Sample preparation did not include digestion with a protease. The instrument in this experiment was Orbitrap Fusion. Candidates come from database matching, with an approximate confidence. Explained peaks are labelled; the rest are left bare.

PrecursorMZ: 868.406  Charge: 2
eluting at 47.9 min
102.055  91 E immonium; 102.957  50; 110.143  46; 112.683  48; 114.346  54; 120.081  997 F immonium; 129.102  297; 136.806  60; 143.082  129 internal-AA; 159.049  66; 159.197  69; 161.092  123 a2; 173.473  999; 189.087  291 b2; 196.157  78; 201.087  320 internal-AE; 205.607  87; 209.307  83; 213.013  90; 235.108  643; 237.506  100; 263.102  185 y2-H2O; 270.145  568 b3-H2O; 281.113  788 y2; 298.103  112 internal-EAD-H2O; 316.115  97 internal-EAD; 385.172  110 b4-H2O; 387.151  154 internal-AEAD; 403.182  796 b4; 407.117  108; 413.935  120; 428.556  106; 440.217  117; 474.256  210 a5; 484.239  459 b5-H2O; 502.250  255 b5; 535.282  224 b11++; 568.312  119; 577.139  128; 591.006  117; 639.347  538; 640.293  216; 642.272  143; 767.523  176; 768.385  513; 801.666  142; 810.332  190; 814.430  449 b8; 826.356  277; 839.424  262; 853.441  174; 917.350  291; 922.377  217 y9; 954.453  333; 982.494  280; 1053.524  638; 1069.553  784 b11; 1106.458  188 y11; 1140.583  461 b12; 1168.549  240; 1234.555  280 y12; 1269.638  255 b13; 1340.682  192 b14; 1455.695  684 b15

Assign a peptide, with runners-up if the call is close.
STVDVKPSPSAAEADFD [99%]

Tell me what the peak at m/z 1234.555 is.
What appears at m/z 1234.555 is y12, namely the last 12 residues (KPSPSAAEADFD), charge 1+.

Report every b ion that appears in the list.
b2, b4, b5, b8, b11, b12, b13, b14 and b15.

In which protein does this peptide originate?
Tax1-binding protein 1 (TAX1BP1, Q86VP1), residues 501 to 517.